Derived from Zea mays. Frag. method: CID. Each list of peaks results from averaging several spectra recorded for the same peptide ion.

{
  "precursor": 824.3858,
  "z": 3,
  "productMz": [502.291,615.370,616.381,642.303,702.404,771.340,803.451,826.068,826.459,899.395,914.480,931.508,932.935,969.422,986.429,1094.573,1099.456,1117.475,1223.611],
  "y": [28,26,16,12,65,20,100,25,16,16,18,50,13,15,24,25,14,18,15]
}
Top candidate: DLLNDAEQSMMEYQTSIQNLK (99%)
Calculated monoisotopic mass: 2470.1356 Da | Explained intensity: 87% | Order not shown by the fragments: D1-A6, Q18-K21
Fragment ions: [(803.451, "y7"), (702.404, "y6"), (931.508, "y8"), (502.291, "y4"), (615.370, "y5"), (1094.573, "y9"), (986.429, "b9"), (771.340, "b7"), (914.480, "y8-NH3"), (1117.475, "b10"), (616.381, "y5 M+1"), (899.395, "b8"), (1223.611, "y10"), (1099.456, "b10-H2O"), (642.303, "b6")]